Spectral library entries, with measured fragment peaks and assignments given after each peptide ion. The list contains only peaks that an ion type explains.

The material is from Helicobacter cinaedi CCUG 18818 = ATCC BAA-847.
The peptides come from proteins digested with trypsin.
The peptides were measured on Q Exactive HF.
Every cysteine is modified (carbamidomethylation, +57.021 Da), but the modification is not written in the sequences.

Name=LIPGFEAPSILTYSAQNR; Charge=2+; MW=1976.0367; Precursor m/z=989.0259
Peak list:
120.081 = 70 [F immonium]; 155.081 = 178 [int. PG]; 177.102 = 41 [int. GF-CO];
199.181 = 86 [a2]; 201.087 = 30 [int. EA]; 205.098 = 41 [int. GF];
227.175 = 23 [b2]; 277.118 = 42 [int. FE]; 302.149 = 205 [int. PGF];
334.140 = 35 [int. GFE]; 348.155 = 66 [int. FEA]; 405.176 = 38 [int. GFEA];
431.193 = 265 [int. PGFE]; 488.258 = 35 [y4]; 502.230 = 275 [int. PGFEA];
575.289 = 80 [y5]; 738.354 = 72 [y6]; 839.400 = 176 [y7];
875.940 = 91 [y16^2]; 952.484 = 233 [y8]; 1065.569 = 46 [y9];
1152.598 = 72 [y10]; 1231.640 = 29 [y11-H2O]; 1232.632 = 42 [y11-NH3];
1249.654 = 999 [y11]; 1320.691 = 239 [y12]; 1449.733 = 96 [y13];
1653.824 = 35 [y15]; 1750.889 = 49 [y16]
Confidence: firm

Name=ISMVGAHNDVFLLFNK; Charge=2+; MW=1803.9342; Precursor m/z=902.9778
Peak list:
104.053 = 336 [M immonium]; 110.072 = 218 [H immonium]; 120.081 = 630 [F immonium];
129.102 = 743 [y1-H2O]; 130.086 = 211 [y1-NH3]; 147.113 = 447 [y1];
201.123 = 298 [b2]; 244.130 = 316 [y2-NH3]; 261.156 = 999 [y2];
314.153 = 542 [b3-H2O]; 408.224 = 785 [y3]; 521.309 = 411 [y4];
623.832 = 224 [y10^2]; 634.397 = 186 [y5]; 668.354 = 160 [a7];
696.351 = 193 [b7]; 781.463 = 216 [y6]; 846.434 = 171 [y15^2];
925.419 = 357 [b9]; 1024.487 = 555 [b10]; 1109.599 = 260 [y9];
1171.557 = 865 [b11]; 1246.657 = 285 [y10]; 1284.642 = 728 [b12];
1374.718 = 348 [y12]; 1397.723 = 295 [b13]
Confidence: firm

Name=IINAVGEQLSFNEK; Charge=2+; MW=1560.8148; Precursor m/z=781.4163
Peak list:
129.102 = 540 [y1-H2O]; 130.087 = 95 [y1-NH3]; 147.113 = 197 [y1];
158.093 = 187 [int. NA-CO]; 186.087 = 277 [int. NA]; 199.181 = 795 [a2];
227.175 = 420 [b2]; 228.134 = 139 [int. IN]; 258.145 = 88 [y2-H2O];
285.156 = 387 [int. NAV]; 299.171 = 305 [int. INA]; 315.130 = 142 [int. GEQ];
341.219 = 585 [b3]; 373.172 = 102 [y3-NH3]; 384.259 = 103 [a4];
390.198 = 274 [y3]; 398.241 = 228 [int. INAV]; 412.256 = 379 [b4];
537.267 = 260 [y4]; 624.298 = 486 [y5]; 737.384 = 240 [y6];
848.418 = 151 [y7-NH3]; 865.443 = 142 [y7]; 994.485 = 118 [y8];
1051.506 = 999 [y9]; 1150.575 = 330 [y10]; 1221.622 = 135 [y11];
1335.657 = 230 [y12]
Confidence: firm

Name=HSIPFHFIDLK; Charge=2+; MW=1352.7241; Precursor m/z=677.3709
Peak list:
110.072 = 999 [H immonium]; 120.081 = 217 [F immonium]; 129.102 = 387 [y1-H2O];
130.087 = 171 [y1-NH3]; 147.113 = 318 [y1]; 201.123 = 113 [int. SI];
207.088 = 131 [b2-H2O]; 225.098 = 876 [b2]; 260.197 = 332 [y2];
338.183 = 228 [b3]; 360.186 = 202 [b6^2]; 382.188 = 193 [int. PFH];
529.258 = 202 [int. PFHF]; 538.773 = 143 [b9-H2O^2]; 547.775 = 178 [b9^2];
635.382 = 129 [y5]; 642.342 = 169 [int. PFHFI]; 757.368 = 369 [int. PFHFID];
772.432 = 144 [y6]; 1016.557 = 514 [y8]
Confidence: firm

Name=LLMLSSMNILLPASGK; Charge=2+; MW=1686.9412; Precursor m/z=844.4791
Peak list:
104.053 = 51 [M immonium]; 129.102 = 41 [y1-H2O]; 199.181 = 306 [a2];
201.123 = 33 [int. LS]; 204.134 = 46 [y2]; 217.137 = 124 [int. LM-CO];
227.175 = 517 [b2]; 245.132 = 96 [int. LM]; 256.129 = 42 [int. PAS];
291.166 = 152 [y3]; 313.151 = 35 [int. PASG]; 332.163 = 35 [int. MLS];
341.218 = 45 [int. NIL]; 358.215 = 165 [b3]; 362.204 = 54 [y4];
441.246 = 76 [y5-H2O]; 459.256 = 999 [y5]; 572.341 = 231 [y6];
685.426 = 157 [y7]; 798.509 = 51 [y8]; 890.441 = 40 [b8];
912.551 = 83 [y9]; 1003.530 = 37 [b9]; 1043.590 = 56 [y10];
1130.624 = 75 [y11]; 1217.657 = 136 [y12]; 1330.748 = 54 [y13]
Confidence: firm